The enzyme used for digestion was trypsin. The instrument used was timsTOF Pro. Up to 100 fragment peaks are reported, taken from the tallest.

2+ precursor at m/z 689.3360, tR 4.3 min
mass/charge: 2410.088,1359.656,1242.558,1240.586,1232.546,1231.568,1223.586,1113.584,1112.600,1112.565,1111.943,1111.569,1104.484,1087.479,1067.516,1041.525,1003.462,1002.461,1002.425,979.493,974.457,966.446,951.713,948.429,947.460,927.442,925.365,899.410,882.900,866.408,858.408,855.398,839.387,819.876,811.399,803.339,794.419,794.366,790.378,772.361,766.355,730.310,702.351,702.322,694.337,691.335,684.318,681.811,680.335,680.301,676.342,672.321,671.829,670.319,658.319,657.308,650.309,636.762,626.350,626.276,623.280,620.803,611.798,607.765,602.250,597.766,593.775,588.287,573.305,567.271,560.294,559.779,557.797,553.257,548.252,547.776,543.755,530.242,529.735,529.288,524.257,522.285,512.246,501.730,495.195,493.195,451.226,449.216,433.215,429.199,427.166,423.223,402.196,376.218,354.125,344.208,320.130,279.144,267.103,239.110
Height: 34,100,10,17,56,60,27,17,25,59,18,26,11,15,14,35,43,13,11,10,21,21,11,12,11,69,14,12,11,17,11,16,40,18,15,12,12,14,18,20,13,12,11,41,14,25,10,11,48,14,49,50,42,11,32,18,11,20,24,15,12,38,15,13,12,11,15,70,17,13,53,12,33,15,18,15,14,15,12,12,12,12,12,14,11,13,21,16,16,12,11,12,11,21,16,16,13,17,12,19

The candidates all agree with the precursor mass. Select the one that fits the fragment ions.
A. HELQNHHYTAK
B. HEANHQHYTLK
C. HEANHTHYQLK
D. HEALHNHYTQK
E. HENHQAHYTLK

Candidate D: HEALHNHYTQK. Matched b and y ions: 5 for A, 4 for B, 4 for C, 14 for D and 4 for E.

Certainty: 0.99
Peak labels: {"b5": 588.29, "y7": 927.44, "b10": 1231.57, "a5": 560.29, "y5": 676.34, "p-H2O²⁺": 680.34, "b6": 702.32, "b7": 839.39, "y10²⁺": 620.80, "y5-H2O": 658.32, "y10-NH3": 1223.59, "y9": 1111.57, "y3": 376.22, "a8": 974.46, "b4": 451.23, "y6-H2O": 772.36, "a2": 239.11, "y6": 790.38, "y10": 1240.59, "b4-H2O": 433.22, "y9-NH3²⁺": 547.78, "y10-H2O²⁺": 611.80, "a7": 811.40, "b8²⁺": 501.73, "b3-H2O": 320.13, "b10-NH3²⁺": 607.77, "b8": 1002.46, "y8-NH3²⁺": 512.25, "b6-H2O": 684.32}